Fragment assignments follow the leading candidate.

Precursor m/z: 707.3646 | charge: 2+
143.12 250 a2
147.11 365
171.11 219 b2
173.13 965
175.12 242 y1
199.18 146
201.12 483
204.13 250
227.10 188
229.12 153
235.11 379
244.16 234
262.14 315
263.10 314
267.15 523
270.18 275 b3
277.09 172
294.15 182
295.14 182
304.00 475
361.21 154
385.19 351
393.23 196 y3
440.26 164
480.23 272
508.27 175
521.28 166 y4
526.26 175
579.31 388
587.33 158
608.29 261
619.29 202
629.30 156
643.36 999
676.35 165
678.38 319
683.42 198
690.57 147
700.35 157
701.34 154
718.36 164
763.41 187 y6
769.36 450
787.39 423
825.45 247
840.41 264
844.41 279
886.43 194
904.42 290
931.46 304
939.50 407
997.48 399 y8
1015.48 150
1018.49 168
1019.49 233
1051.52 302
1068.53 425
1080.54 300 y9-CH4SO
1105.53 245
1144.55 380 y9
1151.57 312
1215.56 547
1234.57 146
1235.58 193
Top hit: GLVFSM[Oxidation]ELQFAR [90%]
Molecular formula: C64H100N16O18S
Mass error: +1.7 ppm
Intensity explained: 14%
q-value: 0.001
Precursor neutral mass: 1412.715 Da
Residues whose order the peaks leave open: G1-L2, S5-M6, E7-L8, F10-A11
Likely also present: HTFSGVASVESSSGEAFHVGK, 3+, precursor 707.34. Ions: 147.11 y1 | 204.13 y2 | 440.26 y4 | 587.33 y5 | 629.30 b6 | 931.46 y9 | 1015.48 b10 | 1018.49 y10 | 1105.53 y11 | 1234.57 y12

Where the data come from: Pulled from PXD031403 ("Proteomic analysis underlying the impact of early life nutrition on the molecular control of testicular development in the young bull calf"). Sample from Bos taurus. Holstein bull calves were fed a high or moderate plane of nutrition for the first 12 weeks of life. Testes parenchyma proteomes were compared to see how early life nutrition affects testicular development. Experimental condition: material: testes parenchyma. Protein cleavage by trypsin. Mass spectrometer Q Exactive, fragmentation HCD.